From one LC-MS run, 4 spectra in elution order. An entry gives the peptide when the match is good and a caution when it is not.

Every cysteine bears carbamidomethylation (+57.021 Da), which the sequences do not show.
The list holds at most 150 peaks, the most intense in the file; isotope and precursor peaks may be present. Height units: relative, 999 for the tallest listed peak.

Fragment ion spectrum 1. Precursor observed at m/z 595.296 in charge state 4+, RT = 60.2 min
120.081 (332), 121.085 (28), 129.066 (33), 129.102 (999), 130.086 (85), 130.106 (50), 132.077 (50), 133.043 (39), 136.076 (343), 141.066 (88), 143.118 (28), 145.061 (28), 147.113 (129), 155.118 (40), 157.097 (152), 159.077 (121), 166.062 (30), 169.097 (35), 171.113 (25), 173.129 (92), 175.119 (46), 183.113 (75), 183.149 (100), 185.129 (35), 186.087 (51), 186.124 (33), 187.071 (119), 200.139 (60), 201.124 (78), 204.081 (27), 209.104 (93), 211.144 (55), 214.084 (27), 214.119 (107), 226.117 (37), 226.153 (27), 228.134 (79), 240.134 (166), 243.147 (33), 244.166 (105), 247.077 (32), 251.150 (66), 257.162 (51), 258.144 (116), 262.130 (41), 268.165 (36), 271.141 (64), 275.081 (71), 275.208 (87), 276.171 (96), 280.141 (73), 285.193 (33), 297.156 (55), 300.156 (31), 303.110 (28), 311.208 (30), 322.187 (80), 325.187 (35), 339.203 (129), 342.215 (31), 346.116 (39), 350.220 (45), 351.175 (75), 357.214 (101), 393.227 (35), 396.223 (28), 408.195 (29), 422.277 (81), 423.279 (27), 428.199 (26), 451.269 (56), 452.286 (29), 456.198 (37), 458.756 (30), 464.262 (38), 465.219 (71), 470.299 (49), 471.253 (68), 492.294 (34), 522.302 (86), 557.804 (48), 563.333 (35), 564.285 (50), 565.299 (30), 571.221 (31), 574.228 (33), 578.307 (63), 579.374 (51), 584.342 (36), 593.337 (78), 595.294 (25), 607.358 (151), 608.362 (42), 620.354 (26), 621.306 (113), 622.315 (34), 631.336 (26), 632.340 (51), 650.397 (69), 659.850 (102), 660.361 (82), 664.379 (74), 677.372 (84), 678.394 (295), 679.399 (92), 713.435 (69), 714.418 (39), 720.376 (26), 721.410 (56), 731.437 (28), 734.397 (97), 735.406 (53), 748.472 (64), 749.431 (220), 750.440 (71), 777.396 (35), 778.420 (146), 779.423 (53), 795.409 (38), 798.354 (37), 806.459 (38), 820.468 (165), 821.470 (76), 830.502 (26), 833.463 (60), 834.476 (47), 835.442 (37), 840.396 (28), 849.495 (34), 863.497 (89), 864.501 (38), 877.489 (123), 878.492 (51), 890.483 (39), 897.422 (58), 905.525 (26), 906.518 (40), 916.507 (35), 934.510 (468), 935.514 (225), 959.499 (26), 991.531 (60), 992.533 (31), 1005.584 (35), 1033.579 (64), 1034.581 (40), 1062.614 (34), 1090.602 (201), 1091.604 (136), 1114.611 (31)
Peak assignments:
y(1)	147.113
y(2)	275.208
y(3)	422.277
y(7)	748.472
y(8)	863.497
y(11)++	557.804
y(12)++	631.336
y(13)++	659.850
b(2)	187.071
b(3)	300.156
b(5)	574.228
y(1)-H2O	129.102
y(1)-NH3	130.086
a(2)	159.077
p++++	595.294
imm F	120.081
imm C(cam)	133.043
imm F isotope	121.085
y(1)-H2O isotope	130.106
y(3) isotope	423.279
y(8) isotope	864.501
Candidates, best first:
1) GEINCAASGSLGFGGHN[Deamidated]GVAVFKK	probable
Share of listed intensity explained: 22% | Protein's organism: Treponema denticola | Neutral mass: 2377.155 Da

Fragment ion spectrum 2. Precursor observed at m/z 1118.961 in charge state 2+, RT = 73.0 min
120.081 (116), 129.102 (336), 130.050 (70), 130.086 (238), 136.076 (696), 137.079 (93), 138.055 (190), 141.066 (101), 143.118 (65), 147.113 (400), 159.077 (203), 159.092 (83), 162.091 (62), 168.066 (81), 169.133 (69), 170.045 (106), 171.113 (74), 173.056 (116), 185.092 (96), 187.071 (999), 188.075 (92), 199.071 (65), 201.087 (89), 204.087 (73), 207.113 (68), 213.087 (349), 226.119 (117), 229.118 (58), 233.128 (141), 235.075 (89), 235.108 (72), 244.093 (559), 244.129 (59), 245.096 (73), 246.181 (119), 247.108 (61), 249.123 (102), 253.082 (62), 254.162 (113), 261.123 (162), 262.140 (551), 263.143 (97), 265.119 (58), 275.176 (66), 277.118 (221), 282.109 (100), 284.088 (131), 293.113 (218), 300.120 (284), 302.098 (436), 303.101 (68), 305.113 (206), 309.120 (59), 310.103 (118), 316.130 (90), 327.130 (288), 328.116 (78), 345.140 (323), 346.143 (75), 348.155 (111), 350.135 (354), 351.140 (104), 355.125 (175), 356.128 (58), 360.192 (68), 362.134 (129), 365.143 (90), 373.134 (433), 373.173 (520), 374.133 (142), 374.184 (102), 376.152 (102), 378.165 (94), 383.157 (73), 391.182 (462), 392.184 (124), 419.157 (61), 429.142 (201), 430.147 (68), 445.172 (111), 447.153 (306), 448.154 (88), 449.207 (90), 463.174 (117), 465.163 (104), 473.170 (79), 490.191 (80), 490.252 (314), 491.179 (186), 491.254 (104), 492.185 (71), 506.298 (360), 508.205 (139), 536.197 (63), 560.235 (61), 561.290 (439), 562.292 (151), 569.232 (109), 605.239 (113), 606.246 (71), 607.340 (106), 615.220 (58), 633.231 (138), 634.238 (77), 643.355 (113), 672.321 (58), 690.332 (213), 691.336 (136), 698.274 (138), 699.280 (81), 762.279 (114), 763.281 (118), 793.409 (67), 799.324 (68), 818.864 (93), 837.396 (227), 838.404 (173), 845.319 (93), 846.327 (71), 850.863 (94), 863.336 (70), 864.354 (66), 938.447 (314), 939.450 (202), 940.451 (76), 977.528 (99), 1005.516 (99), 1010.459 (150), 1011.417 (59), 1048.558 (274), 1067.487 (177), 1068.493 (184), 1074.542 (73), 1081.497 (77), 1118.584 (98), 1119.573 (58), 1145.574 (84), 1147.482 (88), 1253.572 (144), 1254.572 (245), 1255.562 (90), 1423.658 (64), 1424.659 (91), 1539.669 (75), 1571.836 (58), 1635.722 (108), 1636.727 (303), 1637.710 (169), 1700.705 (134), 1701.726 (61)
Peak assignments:
y(1)	147.113
y(2)	262.140
y(3)	391.182
y(4)	490.252
y(5)	561.290
y(6)	690.332
y(7)	837.396
y(8)	938.447
y(9)	1067.487
y(10)	1253.572
b(2)	187.071
b(3)	244.093
b(4)	373.134
b(5)	536.197
y(1)-H2O	129.102
y(1)-NH3	130.086
y(2)-H2O	244.129
y(3)-H2O	373.173
y(6)-H2O	672.321
y(14)-CH4SO	1635.722
b(4)-H2O	355.125
a(2)	159.077
a(4)	345.140
a(5)	508.205
int(PDS-H2O)	282.109
int(DGE-H2O)	284.088
int(PDS)	300.120
int(DGE)	302.098
int(FEA)	348.155
int(GEY)	350.135
int(YPD)	376.152
int(ETF)	378.165
int(PDSM[Oxidation])	447.153
int(TFEA)	449.207
int(DGEY)	465.163
int(PDSM[Oxidation]W)	633.231
int(PDSM[Oxidation]WE)	762.279
imm F	120.081
imm Y	136.076
imm W	159.092
imm Y isotope	137.079
b(2) isotope	188.075
b(3) isotope	245.096
y(2) isotope	263.143
int(DGE) isotope	303.101
a(4) isotope	346.143
int(GEY) isotope	351.140
b(4)-H2O isotope	356.128
y(3) isotope	392.184
int(PDSM[Oxidation]) isotope	448.154
y(4) isotope	491.254
y(5) isotope	562.292
int(PDSM[Oxidation]W) isotope	634.238
y(6) isotope	691.336
int(PDSM[Oxidation]WE) isotope	763.281
y(7) isotope	838.404
y(8) isotope	939.450
y(8) 2nd isotope	940.451
y(9) isotope	1068.493
y(10) isotope	1254.572
y(14)-CH4SO isotope	1636.727
Candidates, best first:
1) ADGEYPDSM[Oxidation]WETFEAVEDK isolated at M+2	confident
Share of listed intensity explained: 58% | Protein's organism: Treponema denticola | Neutral mass: 2235.907 Da (M+2 peak)

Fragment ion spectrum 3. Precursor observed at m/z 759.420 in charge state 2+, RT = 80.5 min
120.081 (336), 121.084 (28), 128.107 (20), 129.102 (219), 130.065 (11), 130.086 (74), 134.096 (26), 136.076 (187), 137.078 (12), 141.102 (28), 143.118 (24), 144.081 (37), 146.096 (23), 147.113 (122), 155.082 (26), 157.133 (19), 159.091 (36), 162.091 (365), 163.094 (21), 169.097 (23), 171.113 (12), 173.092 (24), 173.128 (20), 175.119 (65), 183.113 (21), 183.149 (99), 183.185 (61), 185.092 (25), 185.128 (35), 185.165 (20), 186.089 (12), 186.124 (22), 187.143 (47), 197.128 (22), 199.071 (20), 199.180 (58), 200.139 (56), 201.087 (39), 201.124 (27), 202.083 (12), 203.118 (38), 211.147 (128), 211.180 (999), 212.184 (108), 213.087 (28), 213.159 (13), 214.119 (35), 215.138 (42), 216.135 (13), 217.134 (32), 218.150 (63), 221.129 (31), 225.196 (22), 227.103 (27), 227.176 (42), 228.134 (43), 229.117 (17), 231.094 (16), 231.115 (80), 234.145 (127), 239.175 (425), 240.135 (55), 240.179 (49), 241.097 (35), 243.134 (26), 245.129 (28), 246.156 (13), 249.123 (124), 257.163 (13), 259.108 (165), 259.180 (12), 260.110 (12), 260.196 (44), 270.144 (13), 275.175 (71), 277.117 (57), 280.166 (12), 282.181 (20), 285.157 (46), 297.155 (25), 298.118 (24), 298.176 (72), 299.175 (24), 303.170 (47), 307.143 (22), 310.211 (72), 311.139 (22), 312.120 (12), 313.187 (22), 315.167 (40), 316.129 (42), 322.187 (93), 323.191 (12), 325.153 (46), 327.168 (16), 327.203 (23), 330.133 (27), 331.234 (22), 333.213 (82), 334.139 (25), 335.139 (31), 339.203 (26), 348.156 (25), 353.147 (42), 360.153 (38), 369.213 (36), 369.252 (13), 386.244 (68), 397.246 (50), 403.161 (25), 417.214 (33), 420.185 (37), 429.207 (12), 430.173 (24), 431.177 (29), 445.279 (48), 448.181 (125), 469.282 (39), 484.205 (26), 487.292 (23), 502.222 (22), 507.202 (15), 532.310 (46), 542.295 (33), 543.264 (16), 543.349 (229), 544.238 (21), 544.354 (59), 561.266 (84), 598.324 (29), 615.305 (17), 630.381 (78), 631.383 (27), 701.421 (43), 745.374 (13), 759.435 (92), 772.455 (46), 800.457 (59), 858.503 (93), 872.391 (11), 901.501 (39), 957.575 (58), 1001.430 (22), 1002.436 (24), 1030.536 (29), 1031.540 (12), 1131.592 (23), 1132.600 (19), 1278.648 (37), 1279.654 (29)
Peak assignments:
y(1)	147.113
y(2)	218.150
y(3)	331.234
y(4)	445.279
y(5)	532.310
y(8)	858.503
y(9)	957.575
b(2)	277.117
b(3)	334.139
b(4)	448.181
b(5)	561.266
y(1)-H2O	129.102
y(1)-NH3	130.086
y(2)-H2O	200.139
y(2)-NH3	201.124
b(2)-H2O	259.108
b(3)-H2O	316.129
b(4)-H2O	430.173
b(5)-H2O	543.264
b(5)-NH3	544.238
a(1)	162.091
a(2)	249.123
a(4)	420.185
int(GNL)	285.157
int(NLS-H2O)	297.155
int(VVN)	313.187
int(NLS)	315.167
int(NLV)	327.203
int(NLSN)	429.207
imm F	120.081
imm F isotope	121.084
a(1) isotope	163.094
b(2)-H2O isotope	260.110
Candidates, best first:
1) [Acetyl]-FSGNLVVNLSNIAK	probable
Share of listed intensity explained: 30% | Protein's organism: Treponema denticola | Neutral mass: 1516.825 Da

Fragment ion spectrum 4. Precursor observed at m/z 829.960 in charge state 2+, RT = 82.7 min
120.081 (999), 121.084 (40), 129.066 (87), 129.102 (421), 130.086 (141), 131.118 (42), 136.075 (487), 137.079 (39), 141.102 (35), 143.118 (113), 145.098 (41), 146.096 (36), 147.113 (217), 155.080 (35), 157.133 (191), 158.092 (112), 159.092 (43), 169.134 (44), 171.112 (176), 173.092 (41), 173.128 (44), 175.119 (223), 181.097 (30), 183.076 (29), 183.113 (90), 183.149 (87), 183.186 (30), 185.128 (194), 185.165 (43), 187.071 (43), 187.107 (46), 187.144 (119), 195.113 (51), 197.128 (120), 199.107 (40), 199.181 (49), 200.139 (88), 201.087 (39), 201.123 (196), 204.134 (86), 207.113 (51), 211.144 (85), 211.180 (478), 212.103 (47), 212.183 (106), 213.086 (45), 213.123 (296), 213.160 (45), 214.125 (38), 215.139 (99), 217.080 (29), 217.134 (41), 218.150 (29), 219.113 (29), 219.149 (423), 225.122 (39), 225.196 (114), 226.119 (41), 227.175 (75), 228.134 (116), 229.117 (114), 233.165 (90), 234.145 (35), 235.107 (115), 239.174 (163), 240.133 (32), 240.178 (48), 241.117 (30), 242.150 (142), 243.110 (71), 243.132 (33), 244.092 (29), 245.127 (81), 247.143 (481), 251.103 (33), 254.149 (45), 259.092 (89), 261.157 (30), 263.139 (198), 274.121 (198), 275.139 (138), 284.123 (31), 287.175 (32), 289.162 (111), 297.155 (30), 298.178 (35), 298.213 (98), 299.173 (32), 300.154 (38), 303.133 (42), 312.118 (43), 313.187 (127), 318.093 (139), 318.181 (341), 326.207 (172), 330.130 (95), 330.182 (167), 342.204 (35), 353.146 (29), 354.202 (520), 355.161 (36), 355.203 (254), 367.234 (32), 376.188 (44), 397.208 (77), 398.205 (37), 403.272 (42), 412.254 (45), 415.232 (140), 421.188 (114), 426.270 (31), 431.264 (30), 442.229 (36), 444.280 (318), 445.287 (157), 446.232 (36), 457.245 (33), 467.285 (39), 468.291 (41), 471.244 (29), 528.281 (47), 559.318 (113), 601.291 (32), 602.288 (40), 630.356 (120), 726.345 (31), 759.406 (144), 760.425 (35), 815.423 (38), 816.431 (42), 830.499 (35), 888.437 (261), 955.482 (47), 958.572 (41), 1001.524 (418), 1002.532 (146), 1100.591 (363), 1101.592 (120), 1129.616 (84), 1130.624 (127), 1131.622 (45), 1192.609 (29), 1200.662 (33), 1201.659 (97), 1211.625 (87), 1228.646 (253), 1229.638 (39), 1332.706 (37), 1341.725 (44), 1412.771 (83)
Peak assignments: no assignments
Candidates, best first: unidentified
Neutral mass: 1657.905 Da

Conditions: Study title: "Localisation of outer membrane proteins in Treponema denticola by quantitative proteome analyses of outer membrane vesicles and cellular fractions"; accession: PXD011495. The material is from Treponema denticola ATCC 35405. Sample conditions: strain: ATCC 35405. The protein sample was treated with trypsin for digestion. Which instrument? Q Exactive.